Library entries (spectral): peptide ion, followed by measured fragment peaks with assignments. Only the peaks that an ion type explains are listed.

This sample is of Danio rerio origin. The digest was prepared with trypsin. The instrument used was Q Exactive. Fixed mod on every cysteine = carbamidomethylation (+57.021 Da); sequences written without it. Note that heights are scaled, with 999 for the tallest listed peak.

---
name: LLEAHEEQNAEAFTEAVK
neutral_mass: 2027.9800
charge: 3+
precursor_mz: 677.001
peaks:
  147.113: 330  # y1
  199.180: 845  # a2
  201.087: 202  # int EA
  227.175: 411  # b2
  246.180: 134  # y2
  249.123: 140  # int FT
  302.133: 194  # int TEA
  317.218: 248  # y3
  338.145: 184  # int EAH
  428.252: 150  # y4-18
  446.262: 190  # y4
  467.186: 147  # int EAHE
  532.753: 125  # b9^2
  547.308: 408  # y5
  568.274: 123  # b10^2
  693.353: 172  # b6
  694.375: 579  # y6
  765.412: 999  # y7
  822.403: 306  # b7
  876.445: 165  # y8-18
  894.456: 665  # y8
  950.455: 524  # b8
  965.491: 230  # y9
  1064.497: 251  # b9
  1135.529: 129  # b10
Confidence in the match: 99%

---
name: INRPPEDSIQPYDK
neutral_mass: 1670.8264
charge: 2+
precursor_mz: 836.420
peaks:
  129.102: 391  # y1-18
  130.086: 156  # y1-17
  147.113: 283  # y1
  262.139: 367  # y2
  376.149: 296  # int PYD
  384.234: 299  # b3
  522.256: 871  # y4
  633.289: 133  # y5-17
  822.410: 278  # b7
  827.907: 167  # parent-17^2
  909.432: 169  # b8
  994.532: 179  # a9
  1022.532: 199  # b9
  1122.586: 274  # a10
  1150.581: 999  # b10
  1288.590: 182  # y11
  1525.732: 144  # b13
Confidence in the match: 99%